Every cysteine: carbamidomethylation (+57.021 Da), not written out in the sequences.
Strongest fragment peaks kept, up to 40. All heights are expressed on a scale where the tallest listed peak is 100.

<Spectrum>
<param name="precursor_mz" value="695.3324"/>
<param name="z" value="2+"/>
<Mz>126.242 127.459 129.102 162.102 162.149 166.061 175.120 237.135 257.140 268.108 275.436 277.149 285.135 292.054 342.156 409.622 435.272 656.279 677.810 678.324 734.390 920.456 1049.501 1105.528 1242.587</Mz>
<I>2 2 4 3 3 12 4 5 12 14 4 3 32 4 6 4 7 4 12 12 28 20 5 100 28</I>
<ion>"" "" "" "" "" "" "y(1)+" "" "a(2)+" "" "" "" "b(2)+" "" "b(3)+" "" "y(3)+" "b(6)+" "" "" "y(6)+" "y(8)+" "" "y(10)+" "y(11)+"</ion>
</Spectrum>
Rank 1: FHGQGEPSDFIR
Estimated probability: 99%
PTMs: none | Chemical formula: C62H88N18O19 | Share of listed intensity explained: 73% | Bonds covered: 7 of 11 | Neutral mass: 1388.650 Da

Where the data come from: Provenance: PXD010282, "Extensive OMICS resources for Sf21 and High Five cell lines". The study covers Spodoptera frugiperda and Trichoplusia ni. Conditions of this sample: strain: High Five; material: cells; extract: tryptic peptides, high pH reversed-phase prefractionated; method: MaxQuant Andromeda peak list, HCD FTMS. Digested with trypsin. The peak lists were processed by MaxQuant, which moves fragments of known charge to their 1+ m/z.